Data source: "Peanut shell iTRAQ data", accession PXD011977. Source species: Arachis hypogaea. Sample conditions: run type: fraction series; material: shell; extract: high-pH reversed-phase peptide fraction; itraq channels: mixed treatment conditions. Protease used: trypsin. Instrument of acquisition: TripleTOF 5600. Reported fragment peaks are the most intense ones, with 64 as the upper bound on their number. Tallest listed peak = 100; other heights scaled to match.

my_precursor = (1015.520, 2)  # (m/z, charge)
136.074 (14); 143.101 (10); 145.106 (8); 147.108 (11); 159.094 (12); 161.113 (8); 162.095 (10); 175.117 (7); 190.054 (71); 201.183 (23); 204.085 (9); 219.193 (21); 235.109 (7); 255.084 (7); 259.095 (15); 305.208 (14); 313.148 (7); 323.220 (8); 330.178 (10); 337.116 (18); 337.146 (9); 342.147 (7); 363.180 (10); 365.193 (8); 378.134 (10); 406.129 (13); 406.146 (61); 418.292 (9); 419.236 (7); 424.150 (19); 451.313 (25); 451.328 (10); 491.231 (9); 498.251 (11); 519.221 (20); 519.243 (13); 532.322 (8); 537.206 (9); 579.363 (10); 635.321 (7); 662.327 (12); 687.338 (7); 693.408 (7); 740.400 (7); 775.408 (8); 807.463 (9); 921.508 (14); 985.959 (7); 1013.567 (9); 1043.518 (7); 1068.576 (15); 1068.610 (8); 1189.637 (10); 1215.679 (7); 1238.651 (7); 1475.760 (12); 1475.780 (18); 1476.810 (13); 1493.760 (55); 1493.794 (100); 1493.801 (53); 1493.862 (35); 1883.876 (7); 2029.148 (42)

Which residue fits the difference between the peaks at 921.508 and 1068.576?
That is a gap of 147.068, so it matches phenylalanine (F) (residue mass 147.068).

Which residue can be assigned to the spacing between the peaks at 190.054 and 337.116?
The step is 147.062; phenylalanine (F) has residue mass 147.068 and matches it.

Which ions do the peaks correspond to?
- 451.313: y1 +K(+304.21)
- 693.408: y3 +NQ
- 807.463: y4 +N
- 921.508: y5 +N
- 1068.576: y6 +F
- 1493.801: y11
- 190.054: b1 +(+42.01)-M(+15.99)
- 337.116: b2 +F
- 424.150: b3 +S
- 1475.780: y11-18
- 406.146: b3-18
- 519.221: b4-18
- 313.148: internal PGTG

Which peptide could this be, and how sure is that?
#1 (+42.01)-M(+15.99)FSIPGTGIFNNNQK(+304.21), 99%

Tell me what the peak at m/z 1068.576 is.
The annotation at m/z 1068.576 is y6, which stands for the last 6 residues (FNNNQK), charge 1+.

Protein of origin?
Lipoxygenase (Ahy_A09g045487, A0A445BMH5), residues 1 to 15.